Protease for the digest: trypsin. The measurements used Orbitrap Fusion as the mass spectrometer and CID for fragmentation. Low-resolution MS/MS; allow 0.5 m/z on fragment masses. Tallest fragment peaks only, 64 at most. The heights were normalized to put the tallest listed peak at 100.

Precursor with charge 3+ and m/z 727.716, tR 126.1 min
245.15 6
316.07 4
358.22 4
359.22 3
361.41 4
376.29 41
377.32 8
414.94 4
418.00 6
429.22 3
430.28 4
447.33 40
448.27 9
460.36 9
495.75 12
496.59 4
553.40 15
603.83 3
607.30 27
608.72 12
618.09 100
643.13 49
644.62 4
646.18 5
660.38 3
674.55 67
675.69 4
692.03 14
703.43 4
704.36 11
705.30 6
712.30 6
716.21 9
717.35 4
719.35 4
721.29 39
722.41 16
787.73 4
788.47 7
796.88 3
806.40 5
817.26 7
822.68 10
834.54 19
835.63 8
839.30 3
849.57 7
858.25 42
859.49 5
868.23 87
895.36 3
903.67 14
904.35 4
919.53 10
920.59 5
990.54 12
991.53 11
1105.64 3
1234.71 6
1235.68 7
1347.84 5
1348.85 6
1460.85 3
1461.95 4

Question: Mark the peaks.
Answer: 376.29 -> y1 +K(+229.16); 447.33 -> y2 +A; 607.30 -> y3 +C(+57.02); 721.29 -> y4 +N; 361.41 -> y4++; 834.54 -> y5 +I; 418.00 -> y5++; 806.40 -> b5; 919.53 -> b6 +L; 460.36 -> b6++; 990.54 -> b7 +A; 495.75 -> b7++; 1105.64 -> b8 +D; 553.40 -> b8++; 1234.71 -> b9 +E; 618.09 -> b9++; 674.55 -> b10++ +L; 1460.85 -> b11 +I; 868.23 -> b13++ +NC(+57.02); 903.67 -> b14++ +A; 358.22 -> y1-H2O; 429.22 -> y2-H2O; 703.43 -> y4-H2O; 704.36 -> y4-NH3; 608.72 -> b9-H2O++; 377.32 -> y1 13C; 448.27 -> y2 13C; 705.30 -> y4-NH3 13C; 722.41 -> y4 13C; 835.63 -> y5 13C; 920.59 -> b6 13C; 1461.95 -> b11 13C

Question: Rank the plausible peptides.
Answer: (+229.16)-TVSEC(+57.02)LADELINC(+57.02)AK(+229.16)
Confidence in the match: high

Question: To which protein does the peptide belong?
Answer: 40S ribosomal protein S5-2 (PAPYR_2054, A0ABQ8UT22), residues 157 to 171.

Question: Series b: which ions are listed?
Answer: b5, b6, b7, b8, b9, b10, b11, b13 and b14.

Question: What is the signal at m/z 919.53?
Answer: The peak at m/z 919.53 is b6: the first 6 residues (TVSECL), charge 1+.